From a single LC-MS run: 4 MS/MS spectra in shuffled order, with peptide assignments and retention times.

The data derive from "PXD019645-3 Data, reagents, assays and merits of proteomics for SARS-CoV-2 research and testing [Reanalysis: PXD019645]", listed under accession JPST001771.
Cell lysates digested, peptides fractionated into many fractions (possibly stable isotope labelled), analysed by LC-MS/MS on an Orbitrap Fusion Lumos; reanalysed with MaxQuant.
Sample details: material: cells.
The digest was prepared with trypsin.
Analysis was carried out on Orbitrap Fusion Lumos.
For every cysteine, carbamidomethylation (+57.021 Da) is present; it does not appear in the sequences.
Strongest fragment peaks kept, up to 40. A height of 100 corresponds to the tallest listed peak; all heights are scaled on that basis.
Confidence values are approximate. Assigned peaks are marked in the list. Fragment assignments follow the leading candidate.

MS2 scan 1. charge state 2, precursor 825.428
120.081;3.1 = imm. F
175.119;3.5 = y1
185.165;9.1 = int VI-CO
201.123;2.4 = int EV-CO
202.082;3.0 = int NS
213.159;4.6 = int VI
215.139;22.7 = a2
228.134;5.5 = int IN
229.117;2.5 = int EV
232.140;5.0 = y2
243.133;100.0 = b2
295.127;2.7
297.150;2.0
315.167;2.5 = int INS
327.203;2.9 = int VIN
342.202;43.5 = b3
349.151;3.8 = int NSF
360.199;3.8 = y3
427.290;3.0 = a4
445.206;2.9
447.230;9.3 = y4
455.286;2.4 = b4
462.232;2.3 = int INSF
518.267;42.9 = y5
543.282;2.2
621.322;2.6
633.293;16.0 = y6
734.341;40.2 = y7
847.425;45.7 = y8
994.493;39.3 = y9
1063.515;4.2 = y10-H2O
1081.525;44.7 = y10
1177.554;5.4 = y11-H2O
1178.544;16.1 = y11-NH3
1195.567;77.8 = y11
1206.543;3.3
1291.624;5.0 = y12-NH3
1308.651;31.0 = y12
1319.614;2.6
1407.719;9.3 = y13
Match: LEVINSFLTDASQGR
Conf.: 0.99
Alternatives: none found
Eluted at 13.5 min

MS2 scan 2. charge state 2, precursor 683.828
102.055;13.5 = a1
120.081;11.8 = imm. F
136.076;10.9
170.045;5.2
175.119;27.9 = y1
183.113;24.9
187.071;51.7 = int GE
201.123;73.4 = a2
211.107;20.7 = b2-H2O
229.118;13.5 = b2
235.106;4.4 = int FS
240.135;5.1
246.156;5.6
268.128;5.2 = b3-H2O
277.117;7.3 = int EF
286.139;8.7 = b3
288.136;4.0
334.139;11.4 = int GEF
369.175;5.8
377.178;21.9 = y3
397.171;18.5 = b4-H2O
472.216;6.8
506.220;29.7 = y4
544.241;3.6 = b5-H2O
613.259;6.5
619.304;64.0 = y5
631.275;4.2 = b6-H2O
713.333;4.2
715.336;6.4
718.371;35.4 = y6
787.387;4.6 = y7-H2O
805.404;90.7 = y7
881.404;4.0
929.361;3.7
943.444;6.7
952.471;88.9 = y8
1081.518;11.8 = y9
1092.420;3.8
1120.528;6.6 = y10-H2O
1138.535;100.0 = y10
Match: EVGEFSVLESDR
Conf.: 0.99
Alternatives: none found
Eluted at 10.9 min

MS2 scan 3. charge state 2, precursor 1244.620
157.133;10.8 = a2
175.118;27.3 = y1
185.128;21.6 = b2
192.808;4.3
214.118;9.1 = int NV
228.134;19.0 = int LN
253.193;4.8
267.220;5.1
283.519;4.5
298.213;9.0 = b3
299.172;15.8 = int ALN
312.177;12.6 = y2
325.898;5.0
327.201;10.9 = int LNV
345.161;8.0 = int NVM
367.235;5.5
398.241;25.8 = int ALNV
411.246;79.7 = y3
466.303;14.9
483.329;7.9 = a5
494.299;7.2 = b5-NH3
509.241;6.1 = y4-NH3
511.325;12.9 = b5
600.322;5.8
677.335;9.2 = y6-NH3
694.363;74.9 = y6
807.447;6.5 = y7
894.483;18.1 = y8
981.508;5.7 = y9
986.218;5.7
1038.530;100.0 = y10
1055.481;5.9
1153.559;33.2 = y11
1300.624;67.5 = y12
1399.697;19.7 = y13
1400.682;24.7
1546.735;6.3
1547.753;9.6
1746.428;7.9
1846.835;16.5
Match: LALNVMADNFVFDGSSLPADVHR
Conf.: 0.99
Alternatives: none found
Eluted at 15.1 min

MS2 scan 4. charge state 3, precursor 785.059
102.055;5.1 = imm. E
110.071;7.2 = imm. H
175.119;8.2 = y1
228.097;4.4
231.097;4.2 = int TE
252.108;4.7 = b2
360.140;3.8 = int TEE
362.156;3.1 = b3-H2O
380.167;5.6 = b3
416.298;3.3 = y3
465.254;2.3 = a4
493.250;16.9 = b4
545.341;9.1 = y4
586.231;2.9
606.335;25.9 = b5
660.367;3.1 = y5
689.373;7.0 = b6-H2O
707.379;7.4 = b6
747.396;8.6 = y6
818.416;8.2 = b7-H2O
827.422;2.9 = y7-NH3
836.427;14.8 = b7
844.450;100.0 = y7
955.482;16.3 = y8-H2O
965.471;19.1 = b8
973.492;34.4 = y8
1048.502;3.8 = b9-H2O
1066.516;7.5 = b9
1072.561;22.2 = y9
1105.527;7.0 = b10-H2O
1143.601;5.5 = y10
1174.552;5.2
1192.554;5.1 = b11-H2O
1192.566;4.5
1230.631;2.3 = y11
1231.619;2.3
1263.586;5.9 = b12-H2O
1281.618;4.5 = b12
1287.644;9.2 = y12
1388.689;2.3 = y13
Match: HNQIITEETGSAVEPSDEIKR
Conf.: 0.99
Alternatives: none found
Eluted at 6.9 min